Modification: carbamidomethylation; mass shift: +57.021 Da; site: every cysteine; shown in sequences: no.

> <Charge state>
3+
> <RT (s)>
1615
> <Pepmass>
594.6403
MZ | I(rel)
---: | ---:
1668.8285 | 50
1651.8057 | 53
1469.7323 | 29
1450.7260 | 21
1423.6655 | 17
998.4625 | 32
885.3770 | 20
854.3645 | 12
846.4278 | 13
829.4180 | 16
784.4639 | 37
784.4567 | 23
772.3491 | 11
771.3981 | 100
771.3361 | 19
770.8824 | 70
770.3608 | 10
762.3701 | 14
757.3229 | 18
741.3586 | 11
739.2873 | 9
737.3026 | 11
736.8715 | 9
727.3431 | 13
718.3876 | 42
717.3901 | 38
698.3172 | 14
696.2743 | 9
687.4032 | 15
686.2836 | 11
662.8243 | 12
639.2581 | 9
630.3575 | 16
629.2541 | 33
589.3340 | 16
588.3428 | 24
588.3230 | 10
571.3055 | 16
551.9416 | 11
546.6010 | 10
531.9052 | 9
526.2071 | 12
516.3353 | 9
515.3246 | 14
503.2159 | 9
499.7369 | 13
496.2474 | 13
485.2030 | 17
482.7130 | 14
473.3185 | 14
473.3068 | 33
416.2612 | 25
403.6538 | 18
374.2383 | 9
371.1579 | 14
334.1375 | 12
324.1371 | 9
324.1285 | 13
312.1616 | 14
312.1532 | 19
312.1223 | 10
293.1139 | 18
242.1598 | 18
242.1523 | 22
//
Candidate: IQAQDRDGNPVDVQVK, 0.99
Molecular formula: C74H124N24O27; Theoretical neutral mass: 1780.9068 Da; Backbone bonds with an ion: 8 of 15; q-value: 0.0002; Order not shown by the fragments: Q4-N9, Q14-K16
Labelled peaks:
  374.2383 y3 +QVK
  473.3068 y4 +V
  588.3428 y5 +D
  687.4032 y6 +V
  784.4567 y7 +P
  1469.7323 y13
  770.8824 y14(2+) +A
  1668.8285 y15 +Q
  242.1523 b2 +IQ
  998.4625 b9
  499.7369 b9(2+)
  571.3055 y5-NH3
  662.8243 y12-NH3(2+)
  762.3701 y14-NH3(2+)
  1651.8057 y15-NH3
  312.1532 PVD internal

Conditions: Sample conditions: extract: PBS wash with protease inhibitors. The digestion used trypsin. The instrument in this experiment was timsTOF Pro.